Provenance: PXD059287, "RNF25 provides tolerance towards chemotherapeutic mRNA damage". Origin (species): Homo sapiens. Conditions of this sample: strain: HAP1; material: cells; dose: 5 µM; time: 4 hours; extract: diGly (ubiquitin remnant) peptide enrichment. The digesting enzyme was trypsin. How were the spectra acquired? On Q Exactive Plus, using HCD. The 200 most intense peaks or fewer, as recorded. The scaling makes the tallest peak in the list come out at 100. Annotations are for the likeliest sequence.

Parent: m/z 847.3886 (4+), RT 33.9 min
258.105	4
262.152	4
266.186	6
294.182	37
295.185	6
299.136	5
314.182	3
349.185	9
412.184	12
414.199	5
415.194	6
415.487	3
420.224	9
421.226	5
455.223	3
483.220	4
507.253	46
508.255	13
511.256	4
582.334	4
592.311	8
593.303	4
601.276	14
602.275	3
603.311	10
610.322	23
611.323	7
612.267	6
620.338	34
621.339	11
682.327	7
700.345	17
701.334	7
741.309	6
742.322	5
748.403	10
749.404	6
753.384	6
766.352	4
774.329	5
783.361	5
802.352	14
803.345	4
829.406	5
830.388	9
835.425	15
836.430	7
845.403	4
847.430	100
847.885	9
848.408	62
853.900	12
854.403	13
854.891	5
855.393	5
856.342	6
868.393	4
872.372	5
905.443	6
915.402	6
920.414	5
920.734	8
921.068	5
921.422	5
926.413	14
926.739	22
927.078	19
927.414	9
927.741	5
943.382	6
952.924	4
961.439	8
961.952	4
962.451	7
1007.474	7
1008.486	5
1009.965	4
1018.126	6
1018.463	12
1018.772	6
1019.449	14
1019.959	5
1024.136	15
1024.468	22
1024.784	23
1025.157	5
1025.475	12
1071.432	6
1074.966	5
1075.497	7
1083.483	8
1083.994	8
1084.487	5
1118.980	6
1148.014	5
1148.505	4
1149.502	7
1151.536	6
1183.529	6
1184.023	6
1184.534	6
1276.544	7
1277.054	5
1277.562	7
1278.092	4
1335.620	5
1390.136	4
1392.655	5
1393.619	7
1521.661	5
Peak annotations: 262.152: y2 +SR; 349.185: y3 +S; 420.224: y4 +A; 507.253: y5 +S; 620.338: y6 +L; 748.403: y7 +Q; 1007.474: y10 +GDS; 1151.536: y12 +GS; 1335.620: y14 +PS; 1392.655: y15 +G; 1521.661: y16 +E; 853.900: y18²⁺ +GK; 961.439: y20²⁺ +SQ; 1083.483: y22²⁺ +ED; 1148.014: y23²⁺ +E; 1183.529: y24²⁺ +A; 926.413: y28³⁺; 1024.136: y31³⁺ +PPV; 414.199: b4; 511.256: b5 +P; 610.322: b6 +V; 835.425: b8 +PQ; 1276.544: b26²⁺; 603.311: y6-NH3; 845.403: y18-NH3²⁺; 952.924: y20-NH3²⁺; 1009.965: y21-H2O²⁺; 1074.966: y22-NH3²⁺; 299.136: b3-H2O; 592.311: b6-H2O; 593.303: b6-NH3; 1075.497: b11-NH3; 294.182: int PPV; 314.182: int QGK; 412.184: int PQGE; 483.220: int PQGEA; 612.267: int PQGEAE; 295.185: int PPV isotope; 421.226: y4 isotope; 508.255: y5 isotope; 611.323: b6 isotope; 621.339: y6 isotope; 749.404: y7 isotope; 836.430: b8 isotope; 854.403: y18²⁺ isotope; 926.739: y28³⁺ isotope; 927.078: y28³⁺ 2nd isotope; 927.414: y28³⁺ 3rd isotope; 1008.486: y10 isotope; 1024.468: y31³⁺ isotope; 1083.994: y22²⁺ isotope; 1084.487: y22²⁺ 2nd isotope; 1184.023: y24²⁺ isotope; 1184.534: y24²⁺ 2nd isotope; 1277.054: b26²⁺ isotope; 1277.562: b26²⁺ 2nd isotope
Putative peptide: TSQPPVPQGEAEEDSQGKEGPSGSGDSQLSASSR 0.99
Intensity explained: 52%
Backbone bonds with an ion: 22 of 33
Organism: Homo sapiens
Neutral mass: 3385.525 Da